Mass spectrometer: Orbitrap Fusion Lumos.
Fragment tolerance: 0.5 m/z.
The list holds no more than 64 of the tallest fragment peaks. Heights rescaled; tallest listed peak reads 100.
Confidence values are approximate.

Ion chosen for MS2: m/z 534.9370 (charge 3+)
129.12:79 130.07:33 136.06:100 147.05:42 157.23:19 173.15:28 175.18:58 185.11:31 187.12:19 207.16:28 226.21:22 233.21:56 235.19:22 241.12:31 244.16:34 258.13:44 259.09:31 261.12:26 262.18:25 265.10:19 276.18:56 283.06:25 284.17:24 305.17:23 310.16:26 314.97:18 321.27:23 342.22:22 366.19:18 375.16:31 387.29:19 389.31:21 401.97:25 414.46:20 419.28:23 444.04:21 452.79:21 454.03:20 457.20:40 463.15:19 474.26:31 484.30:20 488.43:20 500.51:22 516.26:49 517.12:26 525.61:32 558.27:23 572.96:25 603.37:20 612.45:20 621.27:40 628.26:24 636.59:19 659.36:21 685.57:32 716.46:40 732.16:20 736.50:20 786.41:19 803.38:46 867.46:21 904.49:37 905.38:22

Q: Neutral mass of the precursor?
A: Using (m/z − 1.00728) × 3, the mass is 1601.789 Da.

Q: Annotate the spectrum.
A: {"147.05": "y1", "244.16": "y2", "457.20": "y4", "558.27": "y5", "659.36": "y6", "716.46": "y7", "803.38": "y8", "904.49": "y9", "452.79": "y9^2+", "516.26": "y14^3+", "276.18": "b3", "389.31": "b4", "226.21": "y2-H2O", "258.13": "b3-H2O", "129.12": "b2 or y1-H2O", "136.06": "Y immonium", "905.38": "y9 M+1"}

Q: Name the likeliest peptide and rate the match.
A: GAM(+15.99)IFYTSGTTGRPK, 99%

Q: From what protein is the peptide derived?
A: Malonate--CoA ligase ACSF3, mitochondrial (Acsf3, Q3URE1), residues 196 to 210.